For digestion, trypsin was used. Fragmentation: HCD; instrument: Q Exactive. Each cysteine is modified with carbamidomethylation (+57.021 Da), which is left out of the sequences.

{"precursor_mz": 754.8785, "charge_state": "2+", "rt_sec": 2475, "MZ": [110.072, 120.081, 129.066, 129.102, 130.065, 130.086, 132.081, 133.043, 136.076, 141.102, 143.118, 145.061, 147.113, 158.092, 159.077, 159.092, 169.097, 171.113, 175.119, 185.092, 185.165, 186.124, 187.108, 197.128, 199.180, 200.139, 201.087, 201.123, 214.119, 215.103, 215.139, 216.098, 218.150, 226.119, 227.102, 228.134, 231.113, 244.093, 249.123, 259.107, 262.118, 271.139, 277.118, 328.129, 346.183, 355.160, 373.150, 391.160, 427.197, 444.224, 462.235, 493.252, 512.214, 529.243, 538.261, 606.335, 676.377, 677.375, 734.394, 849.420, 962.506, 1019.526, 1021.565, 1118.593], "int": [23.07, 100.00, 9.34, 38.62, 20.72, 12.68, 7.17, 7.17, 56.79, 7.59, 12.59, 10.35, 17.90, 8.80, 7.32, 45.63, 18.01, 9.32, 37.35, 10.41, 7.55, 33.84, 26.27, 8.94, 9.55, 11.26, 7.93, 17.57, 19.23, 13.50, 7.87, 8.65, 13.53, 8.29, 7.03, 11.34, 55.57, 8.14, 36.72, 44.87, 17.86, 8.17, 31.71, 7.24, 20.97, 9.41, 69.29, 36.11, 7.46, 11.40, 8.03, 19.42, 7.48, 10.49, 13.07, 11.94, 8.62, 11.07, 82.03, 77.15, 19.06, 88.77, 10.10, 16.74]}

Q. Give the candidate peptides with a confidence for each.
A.
1. EFNVGLN[+0.9840]GALFGNR (confidence 0.99)

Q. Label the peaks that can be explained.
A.
ion	m/z
F immonium	120.081
int(GA)	129.066
int(GL-28)	143.118
y1-17	158.092
int(GL)	171.113
y1	175.119
int(NV-28)	186.124
int(NV)	214.119
int(N[+0.9840]GA)	244.093
a2	249.123
b2-18	259.107
int(FN)	262.118
int(NVG)	271.139
b2	277.118
y3	346.183
b3-18	373.150
b3	391.160
y4	493.252
b5-18	529.243
y5	606.335
y6	677.375
y7	734.394
y8	849.420
y9	962.506
y10	1019.526
y11	1118.593

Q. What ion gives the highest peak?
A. The m/z 120.081 peak is F immonium, meaning the immonium ion of phenylalanine.